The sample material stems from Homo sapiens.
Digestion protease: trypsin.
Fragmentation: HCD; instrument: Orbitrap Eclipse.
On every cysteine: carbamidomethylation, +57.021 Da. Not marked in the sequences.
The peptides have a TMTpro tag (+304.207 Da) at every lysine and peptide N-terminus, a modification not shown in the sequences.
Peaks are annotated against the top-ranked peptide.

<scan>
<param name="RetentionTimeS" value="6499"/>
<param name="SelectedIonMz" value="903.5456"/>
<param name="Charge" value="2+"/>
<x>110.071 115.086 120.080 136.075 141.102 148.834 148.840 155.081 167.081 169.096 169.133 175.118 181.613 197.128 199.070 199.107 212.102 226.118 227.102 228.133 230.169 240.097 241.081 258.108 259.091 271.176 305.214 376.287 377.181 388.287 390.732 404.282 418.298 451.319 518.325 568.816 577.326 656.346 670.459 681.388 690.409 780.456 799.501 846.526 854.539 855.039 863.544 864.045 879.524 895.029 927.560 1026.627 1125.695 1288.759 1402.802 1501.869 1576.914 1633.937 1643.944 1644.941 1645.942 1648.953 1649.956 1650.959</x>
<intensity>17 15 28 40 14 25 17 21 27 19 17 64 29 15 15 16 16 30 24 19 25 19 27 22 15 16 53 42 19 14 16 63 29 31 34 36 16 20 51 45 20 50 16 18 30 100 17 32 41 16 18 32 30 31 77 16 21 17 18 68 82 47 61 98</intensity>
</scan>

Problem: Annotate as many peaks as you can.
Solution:
| m/z | ion |
|---|---|
| 136.075 | immonium Y |
| 175.118 | y1 |
| 271.176 | y2-NH3 |
| 305.214 | whole tag |
| 376.287 | a1 |
| 377.181 | internal NYV |
| 404.282 | b1 |
| 518.325 | b2 |
| 670.459 | y6 |
| 681.388 | b3 |
| 780.456 | b4 |
| 799.501 | y7 |
| 879.524 | b5 |
| 895.029 | prec-NH3(2+) |
| 927.560 | y8 |
| 1026.627 | y9 |
| 1125.695 | y10 |
| 1288.759 | y11 |
| 1402.802 | y12 |

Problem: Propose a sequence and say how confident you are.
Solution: VNYVVQEAIVVIR
Confidence: 99%

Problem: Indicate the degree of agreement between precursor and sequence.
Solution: Expected m/z 903.5441; deviation +1.7 ppm.

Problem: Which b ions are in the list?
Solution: b1, b2, b3, b4 and b5.